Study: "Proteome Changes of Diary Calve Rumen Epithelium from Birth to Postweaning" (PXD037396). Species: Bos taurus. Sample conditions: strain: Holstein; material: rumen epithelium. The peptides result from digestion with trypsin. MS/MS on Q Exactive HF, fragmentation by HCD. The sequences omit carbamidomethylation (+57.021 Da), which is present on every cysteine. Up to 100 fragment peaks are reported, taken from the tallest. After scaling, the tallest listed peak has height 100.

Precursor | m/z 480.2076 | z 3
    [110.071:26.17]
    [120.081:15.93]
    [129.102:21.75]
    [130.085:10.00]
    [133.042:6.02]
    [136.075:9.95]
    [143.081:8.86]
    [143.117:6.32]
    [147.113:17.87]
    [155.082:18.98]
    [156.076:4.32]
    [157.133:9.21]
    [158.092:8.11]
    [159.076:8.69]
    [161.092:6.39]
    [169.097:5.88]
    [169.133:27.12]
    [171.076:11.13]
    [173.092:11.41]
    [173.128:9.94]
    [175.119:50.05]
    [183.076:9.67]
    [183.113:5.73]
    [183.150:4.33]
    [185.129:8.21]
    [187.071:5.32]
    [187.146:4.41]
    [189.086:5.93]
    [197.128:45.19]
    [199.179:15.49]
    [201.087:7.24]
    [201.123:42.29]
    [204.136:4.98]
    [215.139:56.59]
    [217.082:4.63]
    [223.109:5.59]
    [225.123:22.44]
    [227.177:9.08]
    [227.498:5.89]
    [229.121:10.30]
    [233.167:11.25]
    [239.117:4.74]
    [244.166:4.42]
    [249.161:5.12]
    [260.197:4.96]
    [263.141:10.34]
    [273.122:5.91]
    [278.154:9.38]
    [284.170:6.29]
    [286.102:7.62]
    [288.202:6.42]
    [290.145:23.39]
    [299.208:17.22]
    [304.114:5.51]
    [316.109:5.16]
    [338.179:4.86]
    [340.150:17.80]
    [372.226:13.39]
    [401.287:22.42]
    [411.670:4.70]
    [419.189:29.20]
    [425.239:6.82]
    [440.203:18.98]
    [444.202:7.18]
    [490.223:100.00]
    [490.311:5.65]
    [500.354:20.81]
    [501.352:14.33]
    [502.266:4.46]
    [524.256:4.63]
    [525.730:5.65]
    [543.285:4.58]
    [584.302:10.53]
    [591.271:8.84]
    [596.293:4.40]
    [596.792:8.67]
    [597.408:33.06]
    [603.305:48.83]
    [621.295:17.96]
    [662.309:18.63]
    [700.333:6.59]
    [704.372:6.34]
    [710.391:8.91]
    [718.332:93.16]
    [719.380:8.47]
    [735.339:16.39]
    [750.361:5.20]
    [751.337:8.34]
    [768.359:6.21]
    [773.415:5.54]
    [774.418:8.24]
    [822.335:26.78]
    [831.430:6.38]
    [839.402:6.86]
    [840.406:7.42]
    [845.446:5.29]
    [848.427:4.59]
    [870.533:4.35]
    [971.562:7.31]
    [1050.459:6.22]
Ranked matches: {"EASTDICAFCHK": 0.90}
PTMs: only the fixed ones; Matched intensity: 15%; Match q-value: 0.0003; Protein: Filamin-binding LIM protein 1 (FBLIM1, Q1JQB5); Measured neutral mass: 1437.601 Da; Residues the ladder does not order: E1-A2, S3-T4, D5-I6
Peak labels: 147.113: y(1) +K; 284.170: y(2) +H; 444.202: y(3) +C; 591.271: y(4) +F; 662.309: y(5) +A; 822.335: y(6) +C; 411.670: y(6)^2; 1050.459: y(8) +DI; 525.730: y(8)^2; 201.087: b(2) +EA; 129.102: y(1)-H2O; 130.085: y(1)-NH3; 183.076: b(2)-H2O; 173.092: a(2); 110.071: immonium H; 120.081: immonium F; 133.042: immonium C(cam)
Probable second peptide in the scan: LSQHTGSGAPVLLR [z=3] - 175.119: y(1); 201.123: b(2); 288.202: y(2); 401.287: y(3); 500.354: y(4); 597.408: y(5); 768.359: b(8); 839.402: b(9)